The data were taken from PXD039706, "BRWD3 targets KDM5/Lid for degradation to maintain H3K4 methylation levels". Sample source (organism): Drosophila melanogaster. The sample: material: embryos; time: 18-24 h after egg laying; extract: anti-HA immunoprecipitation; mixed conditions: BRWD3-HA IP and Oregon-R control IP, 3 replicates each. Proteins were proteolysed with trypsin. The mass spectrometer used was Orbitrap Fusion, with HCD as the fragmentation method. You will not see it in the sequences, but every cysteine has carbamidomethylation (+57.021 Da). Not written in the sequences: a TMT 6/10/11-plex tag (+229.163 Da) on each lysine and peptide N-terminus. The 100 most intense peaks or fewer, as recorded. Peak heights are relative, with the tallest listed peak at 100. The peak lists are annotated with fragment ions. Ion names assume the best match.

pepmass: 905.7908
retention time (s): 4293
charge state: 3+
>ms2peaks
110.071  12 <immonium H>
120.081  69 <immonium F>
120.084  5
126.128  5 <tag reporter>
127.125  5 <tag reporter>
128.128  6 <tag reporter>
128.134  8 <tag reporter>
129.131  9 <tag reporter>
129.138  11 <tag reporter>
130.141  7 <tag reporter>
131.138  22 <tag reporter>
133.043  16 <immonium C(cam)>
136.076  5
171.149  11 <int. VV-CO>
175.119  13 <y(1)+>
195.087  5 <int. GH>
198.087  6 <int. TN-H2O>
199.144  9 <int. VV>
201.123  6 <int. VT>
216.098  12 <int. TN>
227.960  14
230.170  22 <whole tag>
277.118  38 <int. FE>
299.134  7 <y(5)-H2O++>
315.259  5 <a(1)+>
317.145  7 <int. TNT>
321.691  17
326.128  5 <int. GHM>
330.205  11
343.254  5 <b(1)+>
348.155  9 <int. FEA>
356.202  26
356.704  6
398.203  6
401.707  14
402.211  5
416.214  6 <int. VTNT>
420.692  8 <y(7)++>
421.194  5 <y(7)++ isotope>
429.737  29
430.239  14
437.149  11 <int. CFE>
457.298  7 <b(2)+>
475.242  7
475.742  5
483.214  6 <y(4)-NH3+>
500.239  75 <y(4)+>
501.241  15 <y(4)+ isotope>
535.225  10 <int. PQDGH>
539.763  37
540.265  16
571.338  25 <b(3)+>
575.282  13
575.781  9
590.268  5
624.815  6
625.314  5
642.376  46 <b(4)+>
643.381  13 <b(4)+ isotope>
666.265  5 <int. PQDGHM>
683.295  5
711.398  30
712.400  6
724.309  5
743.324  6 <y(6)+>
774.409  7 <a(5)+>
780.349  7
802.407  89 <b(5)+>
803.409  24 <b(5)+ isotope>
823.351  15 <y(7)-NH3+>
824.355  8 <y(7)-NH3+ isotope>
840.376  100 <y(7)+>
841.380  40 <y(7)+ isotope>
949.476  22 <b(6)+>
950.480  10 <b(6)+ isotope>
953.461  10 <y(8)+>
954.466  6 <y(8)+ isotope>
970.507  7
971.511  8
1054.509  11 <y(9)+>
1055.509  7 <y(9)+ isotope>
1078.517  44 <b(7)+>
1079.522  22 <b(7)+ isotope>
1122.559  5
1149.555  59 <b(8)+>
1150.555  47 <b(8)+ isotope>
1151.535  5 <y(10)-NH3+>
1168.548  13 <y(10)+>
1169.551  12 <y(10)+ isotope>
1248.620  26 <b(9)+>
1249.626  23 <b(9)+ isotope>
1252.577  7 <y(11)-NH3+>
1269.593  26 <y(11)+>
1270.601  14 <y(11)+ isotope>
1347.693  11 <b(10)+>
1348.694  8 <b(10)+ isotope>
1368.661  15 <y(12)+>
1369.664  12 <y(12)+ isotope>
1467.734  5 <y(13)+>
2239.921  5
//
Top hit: INNACFEAVVVTNTIPQDGHMR (confidence 99%)
PTMs: only the fixed ones
Theoretical neutral mass: 2714.3471 Da
Precursor mass error: +1.3 ppm
Stretches of unproven order: Q17-D18, G19-M21